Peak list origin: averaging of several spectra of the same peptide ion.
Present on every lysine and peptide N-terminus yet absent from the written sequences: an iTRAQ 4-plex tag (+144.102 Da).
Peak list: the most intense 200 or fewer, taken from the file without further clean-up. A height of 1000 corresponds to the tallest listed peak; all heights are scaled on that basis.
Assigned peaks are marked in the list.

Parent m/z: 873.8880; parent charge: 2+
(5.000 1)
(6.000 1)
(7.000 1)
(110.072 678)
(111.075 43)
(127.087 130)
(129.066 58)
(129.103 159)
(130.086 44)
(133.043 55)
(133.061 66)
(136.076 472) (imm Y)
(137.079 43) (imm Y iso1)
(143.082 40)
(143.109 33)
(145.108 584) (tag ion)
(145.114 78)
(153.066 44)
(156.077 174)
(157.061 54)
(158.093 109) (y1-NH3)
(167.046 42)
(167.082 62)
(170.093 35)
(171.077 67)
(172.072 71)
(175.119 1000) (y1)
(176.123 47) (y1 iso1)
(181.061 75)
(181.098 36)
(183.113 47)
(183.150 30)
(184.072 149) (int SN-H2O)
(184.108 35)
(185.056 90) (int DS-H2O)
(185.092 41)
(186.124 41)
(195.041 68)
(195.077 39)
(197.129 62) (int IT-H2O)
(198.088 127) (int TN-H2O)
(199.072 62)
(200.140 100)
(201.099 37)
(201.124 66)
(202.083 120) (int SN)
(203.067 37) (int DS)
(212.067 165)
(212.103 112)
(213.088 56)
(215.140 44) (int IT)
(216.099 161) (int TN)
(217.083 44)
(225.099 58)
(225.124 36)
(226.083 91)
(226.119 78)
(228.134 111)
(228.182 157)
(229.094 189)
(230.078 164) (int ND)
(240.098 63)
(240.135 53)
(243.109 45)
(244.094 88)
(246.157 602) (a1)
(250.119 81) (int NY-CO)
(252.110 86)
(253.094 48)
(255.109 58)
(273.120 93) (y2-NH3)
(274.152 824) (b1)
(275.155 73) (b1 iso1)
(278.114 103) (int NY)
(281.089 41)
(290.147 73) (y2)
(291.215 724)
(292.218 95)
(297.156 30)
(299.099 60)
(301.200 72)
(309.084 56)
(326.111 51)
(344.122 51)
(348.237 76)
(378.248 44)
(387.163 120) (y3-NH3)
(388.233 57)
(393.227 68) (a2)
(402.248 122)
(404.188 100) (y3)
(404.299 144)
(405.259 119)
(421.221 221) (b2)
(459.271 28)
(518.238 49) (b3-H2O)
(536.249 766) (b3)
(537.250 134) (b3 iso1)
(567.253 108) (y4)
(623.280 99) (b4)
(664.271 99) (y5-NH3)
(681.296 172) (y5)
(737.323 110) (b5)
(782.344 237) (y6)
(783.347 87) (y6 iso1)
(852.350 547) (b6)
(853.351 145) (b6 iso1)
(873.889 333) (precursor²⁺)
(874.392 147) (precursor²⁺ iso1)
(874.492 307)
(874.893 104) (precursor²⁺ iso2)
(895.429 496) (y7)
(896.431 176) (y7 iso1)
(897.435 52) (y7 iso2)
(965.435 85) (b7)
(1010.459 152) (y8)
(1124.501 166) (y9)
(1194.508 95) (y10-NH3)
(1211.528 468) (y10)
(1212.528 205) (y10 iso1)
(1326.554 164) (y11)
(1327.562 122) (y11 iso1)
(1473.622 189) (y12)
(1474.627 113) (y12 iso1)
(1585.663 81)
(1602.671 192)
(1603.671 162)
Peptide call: EFDSNDITNYNDR (99%)
PTMs: only the fixed ones; Calculated monoisotopic mass: 1745.7615 Da; Cleavages seen: 12 of 12

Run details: The sample analysed here came from Plasmodium falciparum. Fragmentation | HCD.